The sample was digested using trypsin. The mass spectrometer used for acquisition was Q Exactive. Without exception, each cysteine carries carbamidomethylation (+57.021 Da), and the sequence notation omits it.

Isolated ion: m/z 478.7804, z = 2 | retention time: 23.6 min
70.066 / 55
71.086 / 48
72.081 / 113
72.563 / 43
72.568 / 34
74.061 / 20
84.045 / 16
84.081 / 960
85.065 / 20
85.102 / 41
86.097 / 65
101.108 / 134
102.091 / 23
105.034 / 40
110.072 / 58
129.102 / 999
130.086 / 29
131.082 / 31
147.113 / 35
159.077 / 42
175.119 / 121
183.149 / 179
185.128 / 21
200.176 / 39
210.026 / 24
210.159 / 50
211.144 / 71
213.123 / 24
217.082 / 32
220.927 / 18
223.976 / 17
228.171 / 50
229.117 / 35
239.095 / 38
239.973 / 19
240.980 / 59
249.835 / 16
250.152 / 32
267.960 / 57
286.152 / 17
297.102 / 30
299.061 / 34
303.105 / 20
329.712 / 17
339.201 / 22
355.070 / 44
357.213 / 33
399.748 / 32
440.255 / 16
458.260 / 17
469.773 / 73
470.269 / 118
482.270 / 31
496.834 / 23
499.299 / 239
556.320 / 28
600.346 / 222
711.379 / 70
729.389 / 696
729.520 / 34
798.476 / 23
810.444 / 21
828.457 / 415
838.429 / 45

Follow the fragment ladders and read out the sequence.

The 2+ precursor at m/z 478.7804 corresponds to a neutral mass of 955.546 Da.

y ladder, read from the C-terminal end, beginning with water plus a proton (19.018):
y1 175.119: +156.101 = R
y? 499.299: +324.180 = a gap, not read here
y? 600.346: +101.047 = T
y? 729.389: +129.043 = E
y? 828.457: +99.068 = V
Remaining mass between the last y ion and MH+: 128.10 = K

b-ion series, N-terminus onward, starting at 1.007 (a proton):
b2 228.171: +227.164 = a gap consistent with K + V
b3 357.213: +129.042 = E
b4 458.260: +101.047 = T

The steps fix KVET{324.180}R, where a mass stands for residues that they leave open.

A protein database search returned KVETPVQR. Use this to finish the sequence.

324.180 = PVQ (calculated 324.180)
The whole peptide comes to 955.545 Da, against 955.546 measured.

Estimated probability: 99%
Fragment ions: immonium P = 70.07, immonium V = 72.08, immonium T = 74.06, immonium E-H2O = 84.05, immonium K-NH3 = 84.08, a_1 = 101.11, y_1 = 175.12, a_2 = 200.18, b_2-H2O = 210.16, b_2-NH3 = 211.14, b_2 = 228.17, int. VE = 229.12, y_4++ = 250.15, y_2-NH3 = 286.15, b_3-H2O = 339.20, b_3 = 357.21, b_4-H2O = 440.26, b_4 = 458.26, p-H2O++ = 469.77, p-NH3++ = 470.27, y_4-NH3 = 482.27, y_4 = 499.30, y_5 = 600.35, y_6-H2O = 711.38, y_6 = 729.39, y_7-H2O = 810.44, y_7 = 828.46